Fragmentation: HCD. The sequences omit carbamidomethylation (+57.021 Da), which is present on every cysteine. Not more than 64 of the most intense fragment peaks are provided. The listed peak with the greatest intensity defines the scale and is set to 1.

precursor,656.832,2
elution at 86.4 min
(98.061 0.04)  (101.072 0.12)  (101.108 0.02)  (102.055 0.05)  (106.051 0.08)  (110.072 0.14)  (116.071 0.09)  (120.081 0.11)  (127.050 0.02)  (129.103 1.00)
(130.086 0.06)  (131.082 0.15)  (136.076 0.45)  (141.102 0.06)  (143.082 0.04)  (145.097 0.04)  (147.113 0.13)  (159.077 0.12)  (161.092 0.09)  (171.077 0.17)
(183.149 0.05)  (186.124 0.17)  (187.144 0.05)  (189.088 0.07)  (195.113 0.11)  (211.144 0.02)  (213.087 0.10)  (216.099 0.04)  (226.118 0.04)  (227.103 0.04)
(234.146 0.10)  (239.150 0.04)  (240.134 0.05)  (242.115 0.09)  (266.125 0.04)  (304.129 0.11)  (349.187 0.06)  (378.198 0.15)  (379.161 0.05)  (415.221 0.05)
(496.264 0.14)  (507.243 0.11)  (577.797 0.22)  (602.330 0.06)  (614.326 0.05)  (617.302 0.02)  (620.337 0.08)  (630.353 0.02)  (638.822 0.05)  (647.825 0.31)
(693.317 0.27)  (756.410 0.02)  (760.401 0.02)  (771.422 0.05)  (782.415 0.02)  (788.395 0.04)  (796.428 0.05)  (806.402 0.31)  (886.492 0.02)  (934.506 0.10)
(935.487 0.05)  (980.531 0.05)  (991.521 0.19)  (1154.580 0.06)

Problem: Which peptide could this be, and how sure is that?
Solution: {"GTYGKIWEGSSK": "confident"}

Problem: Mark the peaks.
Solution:
101.11	immonium K
102.06	immonium E
129.10	y1-H2O
130.09	y1-NH3
131.08	a2
136.08	immonium Y
147.11	y1
159.08	b2
186.12	internal GK
234.15	y2
304.13	b3-H2O
349.19	internal YGK
378.20	y4
379.16	b4
496.26	y9++
507.24	y5
577.80	y10++
602.33	b6-H2O
620.34	b6
647.83	precursor-H2O++
693.32	y6
806.40	y7
934.51	y8
991.52	y9
1154.58	y10

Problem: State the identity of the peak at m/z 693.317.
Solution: m/z 693.317 corresponds to y6, i.e. the last 6 residues (WEGSSK), charge 1+.

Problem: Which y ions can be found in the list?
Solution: y1, y2, y4, y5, y6, y7, y8, y9 and y10.

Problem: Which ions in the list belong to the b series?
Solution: b2, b4 and b6.

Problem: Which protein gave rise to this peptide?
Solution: Protein kinase C delta type (PRKCD, Q05655), residues 332 to 343.